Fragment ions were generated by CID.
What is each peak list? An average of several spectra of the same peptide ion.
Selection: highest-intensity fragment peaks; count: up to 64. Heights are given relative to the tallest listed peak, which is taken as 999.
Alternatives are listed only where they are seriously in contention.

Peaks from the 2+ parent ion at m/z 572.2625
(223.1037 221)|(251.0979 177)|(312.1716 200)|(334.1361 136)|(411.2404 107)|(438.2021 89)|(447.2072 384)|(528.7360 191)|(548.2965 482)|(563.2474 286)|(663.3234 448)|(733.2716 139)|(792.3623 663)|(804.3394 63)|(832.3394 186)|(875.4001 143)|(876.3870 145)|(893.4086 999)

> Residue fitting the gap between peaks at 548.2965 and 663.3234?
The peaks are 115.0269 apart, matching aspartate (D) with residue mass 115.0269.

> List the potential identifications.
* SYTEDHVHR [99%]

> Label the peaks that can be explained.
* 893.4086 = y7
* 792.3623 = y6
* 548.2965 = y4
* 663.3234 = y5
* 447.2072 = y7 2+
* 563.2474 = prec-H2O 2+
* 223.1037 = a2
* 312.1716 = y2
* 528.7360 = y8 2+
* 832.3394 = b7
* 251.0979 = b2
* 876.3870 = y7-NH3
* 875.4001 = y7-H2O
* 733.2716 = b6
* 334.1361 = b3-H2O
* 411.2404 = y3
* 438.2021 = y7-H2O 2+
* 804.3394 = a7